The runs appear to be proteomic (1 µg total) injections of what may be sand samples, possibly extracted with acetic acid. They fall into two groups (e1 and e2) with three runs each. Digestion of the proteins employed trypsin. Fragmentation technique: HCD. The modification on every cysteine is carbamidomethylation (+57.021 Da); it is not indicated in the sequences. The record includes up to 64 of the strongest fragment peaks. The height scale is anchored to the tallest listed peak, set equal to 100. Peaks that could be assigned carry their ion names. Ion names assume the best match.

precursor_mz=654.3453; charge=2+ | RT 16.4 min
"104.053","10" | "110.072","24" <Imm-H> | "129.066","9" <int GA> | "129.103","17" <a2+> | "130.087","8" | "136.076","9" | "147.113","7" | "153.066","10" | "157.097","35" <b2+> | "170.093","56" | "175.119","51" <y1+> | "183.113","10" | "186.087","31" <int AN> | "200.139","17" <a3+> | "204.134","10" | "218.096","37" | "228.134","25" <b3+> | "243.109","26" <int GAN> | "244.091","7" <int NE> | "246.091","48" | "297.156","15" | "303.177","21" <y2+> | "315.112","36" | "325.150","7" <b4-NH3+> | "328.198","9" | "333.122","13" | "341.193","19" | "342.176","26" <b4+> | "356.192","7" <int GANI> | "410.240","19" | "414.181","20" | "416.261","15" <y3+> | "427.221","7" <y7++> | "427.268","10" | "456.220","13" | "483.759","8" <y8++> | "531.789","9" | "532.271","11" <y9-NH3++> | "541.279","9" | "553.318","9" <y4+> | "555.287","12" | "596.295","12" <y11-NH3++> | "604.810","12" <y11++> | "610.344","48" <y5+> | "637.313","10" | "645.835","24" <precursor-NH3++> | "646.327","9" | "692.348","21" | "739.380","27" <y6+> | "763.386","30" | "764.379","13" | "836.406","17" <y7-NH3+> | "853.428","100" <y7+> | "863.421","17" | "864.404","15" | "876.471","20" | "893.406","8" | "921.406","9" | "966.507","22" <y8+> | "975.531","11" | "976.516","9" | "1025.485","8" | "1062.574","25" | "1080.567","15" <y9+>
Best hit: VGANINEGHLQR, near certain
Modifications: none
Calculated mass: 1306.6742 Da
Precursor error: +1.4 ppm
Cleavages seen: 11 of 11
Precursor neutral mass: 1306.676 Da